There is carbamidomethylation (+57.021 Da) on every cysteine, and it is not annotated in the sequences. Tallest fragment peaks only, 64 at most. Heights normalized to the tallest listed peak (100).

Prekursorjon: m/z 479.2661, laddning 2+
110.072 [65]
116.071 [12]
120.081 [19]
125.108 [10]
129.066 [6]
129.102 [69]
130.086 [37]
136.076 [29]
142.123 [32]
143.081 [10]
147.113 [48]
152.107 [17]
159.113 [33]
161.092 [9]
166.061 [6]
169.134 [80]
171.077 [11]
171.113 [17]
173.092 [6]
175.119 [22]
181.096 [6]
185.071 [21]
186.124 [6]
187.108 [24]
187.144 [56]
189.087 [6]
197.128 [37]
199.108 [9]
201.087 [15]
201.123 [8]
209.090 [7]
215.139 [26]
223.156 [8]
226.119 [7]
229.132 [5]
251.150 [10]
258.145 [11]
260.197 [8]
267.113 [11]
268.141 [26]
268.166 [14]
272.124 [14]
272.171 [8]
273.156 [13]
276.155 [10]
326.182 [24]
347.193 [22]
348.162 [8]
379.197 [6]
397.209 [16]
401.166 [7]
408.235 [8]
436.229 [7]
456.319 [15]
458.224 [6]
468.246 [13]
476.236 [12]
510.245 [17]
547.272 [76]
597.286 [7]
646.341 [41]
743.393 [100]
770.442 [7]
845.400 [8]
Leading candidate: LTPVAEAEK - secure
Chemical formula: C42H72N10O15
Error: -0.2 ppm
Share of listed intensity explained: 48%
Backbone bonds with an ion: 7 of 8
Residues whose order the peaks leave open: L1-T2
Fragment assignments: {"y7": 743.39, "y5": 547.27, "y1-H2O": 129.10, "a2": 187.14, "y1": 147.11, "y6": 646.34, "y1-NH3": 130.09, "b2-H2O": 197.13, "b2": 215.14, "y3": 347.19, "PVAE internal": 397.21, "PVA internal": 268.17, "AEA internal": 272.12, "PVAEA internal": 468.25, "y4": 476.24, "y2-H2O": 258.15, "y2": 276.16, "AEAE internal": 401.17, "PVAEAE internal": 597.29, "y4-H2O": 458.22}

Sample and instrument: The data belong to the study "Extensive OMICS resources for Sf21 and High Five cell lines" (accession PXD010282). The study covers Spodoptera frugiperda and Trichoplusia ni. Sample details: strain: Sf21; material: cells; extract: tryptic peptides, high pH reversed-phase prefractionated; method: MaxQuant Andromeda peak list, HCD FTMS. Digestion of the proteins employed trypsin. These are deconvoluted peaks, so an ion of higher charge, the precursor included, can appear at its 1+ m/z.